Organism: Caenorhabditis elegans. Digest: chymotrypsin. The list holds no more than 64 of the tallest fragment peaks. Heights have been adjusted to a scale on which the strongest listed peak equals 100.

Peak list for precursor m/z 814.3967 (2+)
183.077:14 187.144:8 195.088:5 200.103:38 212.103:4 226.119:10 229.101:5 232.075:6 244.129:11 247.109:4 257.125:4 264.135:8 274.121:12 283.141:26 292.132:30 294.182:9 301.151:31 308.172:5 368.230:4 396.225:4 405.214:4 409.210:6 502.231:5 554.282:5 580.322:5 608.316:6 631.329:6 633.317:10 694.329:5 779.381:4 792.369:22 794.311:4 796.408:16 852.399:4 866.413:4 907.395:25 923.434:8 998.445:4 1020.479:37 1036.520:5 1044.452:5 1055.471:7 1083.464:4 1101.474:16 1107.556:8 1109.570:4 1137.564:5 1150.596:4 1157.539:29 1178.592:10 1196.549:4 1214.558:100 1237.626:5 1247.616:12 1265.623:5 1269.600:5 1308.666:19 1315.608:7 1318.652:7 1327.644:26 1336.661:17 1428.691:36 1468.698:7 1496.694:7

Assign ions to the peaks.
y11 (1214.558), b2 (200.103), y9 (1020.479), y13 (1428.691), b3 (301.151), y2 (292.132), y10 (1157.539), b3-H2O (283.141), y12 (1327.644), y8 (907.395), y7 (792.369), a13 (1308.666), b13 (1336.661), b2-NH3 (183.077), y2-H2O (274.121), b12-H2O (1247.616), b11 (1178.592), b12^2 (633.317), b10 (1107.556), a14 (1468.698), b14 (1496.694), b13-H2O (1318.652), AC[+57.0215] internal (232.075), b6 (608.316), b10^2 (554.282), a12 (1237.626), b12 (1265.623), GH internal (195.088), a6 (580.322), y9-NH3^2 (502.231), IGH internal (308.172), y11-H2O (1196.549), b4-H2O (396.225), a11 (1150.596)

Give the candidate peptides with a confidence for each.
AQTIGHLDRDASAC[+57.0215]I (99%)

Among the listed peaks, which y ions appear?
y2, y7, y8, y9, y10, y11, y12 and y13.

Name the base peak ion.
That's y11 at m/z 1214.558, in other words the last 11 residues (GHLDRDASACI), charge 1+.

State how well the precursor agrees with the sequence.
The theoretical m/z is 814.3965, which gives an error of +0.3 ppm.